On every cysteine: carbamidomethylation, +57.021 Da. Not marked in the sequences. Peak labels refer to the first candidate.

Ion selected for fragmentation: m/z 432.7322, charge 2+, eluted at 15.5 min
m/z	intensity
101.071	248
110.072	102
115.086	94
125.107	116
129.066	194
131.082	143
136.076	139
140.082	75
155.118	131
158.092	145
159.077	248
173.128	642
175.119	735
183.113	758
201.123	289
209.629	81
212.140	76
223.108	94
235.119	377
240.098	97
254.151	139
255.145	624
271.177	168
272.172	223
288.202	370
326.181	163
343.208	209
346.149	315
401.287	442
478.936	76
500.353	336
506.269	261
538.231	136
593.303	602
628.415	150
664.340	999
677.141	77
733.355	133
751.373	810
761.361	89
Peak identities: 175.12 is y1, 272.17 is y2, 343.21 is y3, 506.27 is y4, 664.34 is y6, 751.37 is y7, 201.12 is b2, 593.30 is b6, 158.09 is y1-NH3, 255.15 is y2-NH3, 326.18 is y3-NH3, 733.36 is y7-H2O, 183.11 is b2-H2O, 254.15 is b3-H2O, 173.13 is a2, 131.08 is int SA-CO, 159.08 is int SA, 136.08 is imm(Y)
Potential peptides:
- LSASYAPR [99%]
PTMs: none
Elemental formula: C38H61N11O12
Error: -0.3 ppm
Backbone bonds with an ion: 6 of 7
From protein: LOW QUALITY PROTEIN: complement C3 (LOC106586139, A0A1S3PMF1)

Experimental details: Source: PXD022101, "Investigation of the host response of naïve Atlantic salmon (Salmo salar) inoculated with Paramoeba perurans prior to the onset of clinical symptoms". Organism(s): Salmo salar. Sample conditions: material: blood serum. Digestion of the proteins employed trypsin. The measurements used Q Exactive as the mass spectrometer and HCD for fragmentation.